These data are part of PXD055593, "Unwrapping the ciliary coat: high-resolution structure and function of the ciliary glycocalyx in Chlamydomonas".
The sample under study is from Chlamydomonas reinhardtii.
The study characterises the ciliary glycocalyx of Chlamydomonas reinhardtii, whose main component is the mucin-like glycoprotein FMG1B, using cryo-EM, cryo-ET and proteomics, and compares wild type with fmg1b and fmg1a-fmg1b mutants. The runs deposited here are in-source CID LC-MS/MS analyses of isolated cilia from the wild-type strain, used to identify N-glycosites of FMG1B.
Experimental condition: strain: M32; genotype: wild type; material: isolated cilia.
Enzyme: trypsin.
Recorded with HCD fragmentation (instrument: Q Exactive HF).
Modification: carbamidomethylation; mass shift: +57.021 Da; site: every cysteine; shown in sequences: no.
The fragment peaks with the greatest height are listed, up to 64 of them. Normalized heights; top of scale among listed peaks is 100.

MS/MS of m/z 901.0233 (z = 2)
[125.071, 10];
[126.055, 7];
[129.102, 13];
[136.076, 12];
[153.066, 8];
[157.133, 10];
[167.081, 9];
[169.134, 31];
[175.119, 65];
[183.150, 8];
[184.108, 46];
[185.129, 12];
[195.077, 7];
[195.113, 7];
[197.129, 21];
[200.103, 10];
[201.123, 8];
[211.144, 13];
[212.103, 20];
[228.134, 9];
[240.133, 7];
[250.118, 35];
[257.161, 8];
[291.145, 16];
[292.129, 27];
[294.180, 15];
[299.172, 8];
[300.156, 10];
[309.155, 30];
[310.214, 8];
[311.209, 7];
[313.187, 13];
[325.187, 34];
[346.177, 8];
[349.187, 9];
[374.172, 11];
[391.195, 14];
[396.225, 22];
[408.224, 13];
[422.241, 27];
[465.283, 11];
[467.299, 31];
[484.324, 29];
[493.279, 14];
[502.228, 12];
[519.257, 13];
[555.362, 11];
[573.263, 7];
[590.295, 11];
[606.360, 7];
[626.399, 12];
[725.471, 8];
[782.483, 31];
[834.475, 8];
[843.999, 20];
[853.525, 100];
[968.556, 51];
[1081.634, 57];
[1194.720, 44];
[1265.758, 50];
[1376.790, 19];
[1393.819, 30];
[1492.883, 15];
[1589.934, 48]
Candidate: NPPVQALLDAGVAAPLVR
Probability correct: 0.99
Calculated mass: 1800.0258 Da
Mass error: +3.5 ppm
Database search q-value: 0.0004
Source protein: Importin subunit alpha (CHLRE_02g094350v5, A0A2K3E1G3)
Protein positions: 263-280
Organism: Chlamydomonas reinhardtii
Order not fixed by the main ion series: P15-V17
Fragment matches: y1 = 175.119 | y4 = 484.324 | y5 = 555.362 | y6 = 626.399 | y7 = 725.471 | y8 = 782.483 | y9 = 853.525 | y10 = 968.556 | y11 = 1081.634 | y12 = 1194.720 | y13 = 1265.758 | y14 = 1393.819 | y15 = 1492.883 | y16 = 1589.934 | y17++ = 843.999 | b2 = 212.103 | b3 = 309.155 | b4 = 408.224 | y2-NH3 = 257.161 | y4-NH3 = 467.299 | y14-NH3 = 1376.790 | b2-NH3 = 195.077 | b3-H2O = 291.145 | b3-NH3 = 292.129 | b4-NH3 = 391.195 | b5-NH3 = 519.257 | b6-NH3 = 590.295 | a2 = 184.108 | int AL-CO = 157.133 | int PV-CO = 169.134 | int PL-CO = 183.150 | int AL = 185.129 | int PP = 195.113 | int PV = 197.129 | int QA = 200.103 | int PL = 211.144 | int VQ = 228.134 | int AAP = 240.133 | int PPV = 294.180 | int VQA = 299.172 | int LDA = 300.156 | int PLV = 310.214 | int QAL = 313.187 | int PVQ = 325.187 | int PVQA = 396.225 | int PPVQ = 422.241 | int PPVQA = 493.279 | int PPVQAL = 606.360